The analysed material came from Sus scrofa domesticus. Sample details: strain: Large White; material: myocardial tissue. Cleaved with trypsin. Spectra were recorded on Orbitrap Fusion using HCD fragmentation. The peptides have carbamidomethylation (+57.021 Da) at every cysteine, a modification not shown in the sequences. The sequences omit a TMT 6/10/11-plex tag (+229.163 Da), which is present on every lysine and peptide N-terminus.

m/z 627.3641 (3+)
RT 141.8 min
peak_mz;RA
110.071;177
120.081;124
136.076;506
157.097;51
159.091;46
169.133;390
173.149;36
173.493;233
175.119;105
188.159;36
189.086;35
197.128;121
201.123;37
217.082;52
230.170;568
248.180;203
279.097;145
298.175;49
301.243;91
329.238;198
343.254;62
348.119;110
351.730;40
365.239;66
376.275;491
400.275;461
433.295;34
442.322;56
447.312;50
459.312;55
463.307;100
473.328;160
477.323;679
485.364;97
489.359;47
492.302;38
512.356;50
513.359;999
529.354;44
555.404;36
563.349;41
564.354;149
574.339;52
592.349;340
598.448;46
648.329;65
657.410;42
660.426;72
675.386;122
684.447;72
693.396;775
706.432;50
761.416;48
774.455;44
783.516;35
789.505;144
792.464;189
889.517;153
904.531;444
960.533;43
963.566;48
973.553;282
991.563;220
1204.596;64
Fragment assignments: 136.076 immonium Y | 169.133 internal-PV-CO | 189.086 internal-TD-CO | 197.128 internal-PV | 201.123 internal-VT | 217.082 internal-TD | 230.170 cleaved tag | 279.097 internal-YD | 298.175 internal-PVT | 301.243 a1 | 329.238 b1 | 376.275 y1 | 400.275 b2 | 459.312 y2-H2O | 477.323 y2 | 485.364 a3 | 513.359 b3 | 574.339 y3-H2O | 592.349 y3 | 675.386 y4-H2O | 693.396 y4 | 774.455 y5-H2O | 789.505 b5 | 792.464 y5 | 889.517 y6 | 904.531 b6 | 963.566 a7 | 973.553 b7-H2O | 991.563 b7
Peptide candidates:
1. VAIIYDSPVTDTK | 99%
Mods: only the fixed ones
Formula: C80[13C]8H144N16[15N]2O26
Share of listed intensity explained: 75%
Bond coverage: 11 of 12
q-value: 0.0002
Residues whose order the peaks leave open: I4-Y5